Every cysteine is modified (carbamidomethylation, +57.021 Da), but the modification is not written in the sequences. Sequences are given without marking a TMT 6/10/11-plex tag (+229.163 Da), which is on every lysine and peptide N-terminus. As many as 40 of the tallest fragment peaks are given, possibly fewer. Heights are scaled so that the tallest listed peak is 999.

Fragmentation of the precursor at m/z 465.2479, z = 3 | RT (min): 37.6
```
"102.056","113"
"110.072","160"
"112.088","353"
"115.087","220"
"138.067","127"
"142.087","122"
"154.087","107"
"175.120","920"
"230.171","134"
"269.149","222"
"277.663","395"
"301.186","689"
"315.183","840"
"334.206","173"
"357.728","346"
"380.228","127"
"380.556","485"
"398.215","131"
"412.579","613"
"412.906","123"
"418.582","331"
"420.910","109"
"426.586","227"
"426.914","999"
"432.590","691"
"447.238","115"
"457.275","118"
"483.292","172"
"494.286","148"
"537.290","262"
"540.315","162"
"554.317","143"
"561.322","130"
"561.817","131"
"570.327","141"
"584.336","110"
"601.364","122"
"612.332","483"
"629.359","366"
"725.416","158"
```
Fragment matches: y1 175.120, b4 629.359, b4++ 315.183, y5-H3PO4 554.317, y5-H3PO4++ 277.663, y6-H3PO4++ 334.206, b3-NH3 483.292, b4-NH3 612.332, b5-NH3 725.416, b9-H3PO4++ 561.322, a4 601.364, precursor-H3PO4+++ 432.590, immonium E 102.056, immonium R-NH3 112.088, cleaved tag 230.171
Top candidate: RGGELPGS(ph)RR [strong, 90%]
Chemical formula: C51[13C]4H98N20[15N]O19P | Theoretical neutral mass: 1392.7190 Da | Matched intensity: 45% | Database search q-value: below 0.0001 | Source protein: PHD finger protein 24 (Phf24, Q80TL4) | Species: Mus musculus | Precursor neutral mass: 1392.722 Da

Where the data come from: Origin (species): Mus musculus. Conditions of this sample: method: TMT labelled, phosphopeptide enrichment, LC-MS/MS. Proteins were digested with trypsin. Fragmentation type: HCD.